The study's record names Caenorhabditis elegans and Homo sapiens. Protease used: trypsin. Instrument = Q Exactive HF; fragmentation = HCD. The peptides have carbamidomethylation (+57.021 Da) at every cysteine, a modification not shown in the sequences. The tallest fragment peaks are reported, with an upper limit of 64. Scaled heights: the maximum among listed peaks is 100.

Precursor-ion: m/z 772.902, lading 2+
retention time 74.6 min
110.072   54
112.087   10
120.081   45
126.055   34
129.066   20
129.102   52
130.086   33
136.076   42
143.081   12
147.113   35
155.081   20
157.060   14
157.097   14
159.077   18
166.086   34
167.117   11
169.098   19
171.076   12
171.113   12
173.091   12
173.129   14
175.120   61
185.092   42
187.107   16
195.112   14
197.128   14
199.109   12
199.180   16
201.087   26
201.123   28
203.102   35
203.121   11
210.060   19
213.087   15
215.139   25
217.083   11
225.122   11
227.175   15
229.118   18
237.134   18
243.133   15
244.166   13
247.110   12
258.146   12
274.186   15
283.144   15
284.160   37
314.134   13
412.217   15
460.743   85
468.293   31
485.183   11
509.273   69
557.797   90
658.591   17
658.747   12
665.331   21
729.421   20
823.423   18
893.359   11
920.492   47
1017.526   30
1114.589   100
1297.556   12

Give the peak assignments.
  175.12 y1
  274.19 y2
  468.29 y4
  823.42 y7
  412.22 y7²⁺
  920.49 y8
  460.74 y8²⁺
  1017.53 y9
  509.27 y9²⁺
  1114.59 y10
  557.80 y10²⁺
  203.10 b2
  185.09 b2-H2O
  284.16 b3-H2O
  167.12 int(PP-CO)
  173.13 int(TV-CO)
  195.11 int(PP)
  197.13 int(PV)
  201.12 int(TV)
  229.12 int(VE)
  112.09 Imm-R-NH3

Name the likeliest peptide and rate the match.
TTVEPPPPEEPPVR
Est. probability: 99%